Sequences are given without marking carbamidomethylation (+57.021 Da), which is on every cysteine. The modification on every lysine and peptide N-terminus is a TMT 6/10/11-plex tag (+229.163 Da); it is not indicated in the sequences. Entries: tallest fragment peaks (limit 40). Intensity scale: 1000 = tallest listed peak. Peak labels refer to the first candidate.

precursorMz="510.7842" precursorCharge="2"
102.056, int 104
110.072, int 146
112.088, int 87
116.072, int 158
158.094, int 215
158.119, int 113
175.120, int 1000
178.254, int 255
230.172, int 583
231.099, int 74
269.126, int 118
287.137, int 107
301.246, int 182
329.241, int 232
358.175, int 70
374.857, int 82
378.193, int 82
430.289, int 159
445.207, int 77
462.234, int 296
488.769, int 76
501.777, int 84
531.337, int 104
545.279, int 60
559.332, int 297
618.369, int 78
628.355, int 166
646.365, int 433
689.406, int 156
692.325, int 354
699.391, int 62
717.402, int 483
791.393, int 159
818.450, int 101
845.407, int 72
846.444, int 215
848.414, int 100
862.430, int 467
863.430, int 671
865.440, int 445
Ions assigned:
- 175.120: y1 +R
- 462.234: y4 +SAE
- 692.325: y6 +TE
- 329.241: b1 +V
- 430.289: b2 +T
- 559.332: b3 +E
- 646.365: b4 +S
- 717.402: b5 +A
- 846.444: b6 +E
- 158.094: y1-NH3
- 287.137: y2-NH3
- 358.175: y3-NH3
- 445.207: y4-NH3
- 628.355: b4-H2O
- 699.391: b5-H2O
- 301.246: a1
- 531.337: a3
- 618.369: a4
- 689.406: a5
- 818.450: a6
- 501.777: p-H2O(2+)
- 231.099: internal-TE
- 102.056: E immonium
- 112.088: R-NH3 immonium
- 230.172: intact tag
Leading candidate: VTESAER (confident, 99%)
Matched intensity: 66%; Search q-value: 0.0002; From protein: Methyl-accepting chemotaxis sensory transducer (Dhaf_4543, B8FWP6); Location: 312-318; Protein's organism: Desulfitobacterium hafniense; Residues the ladder does not order: none

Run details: Sample from Desulfitobacterium hafniense DCB-2. The sample: strain: DCB-2; material: cells; extract: OFF-Gel peptide fraction; fraction: 01. For digestion, trypsin was used. The mass spectrometer used was Orbitrap Fusion Lumos, with HCD as the fragmentation method.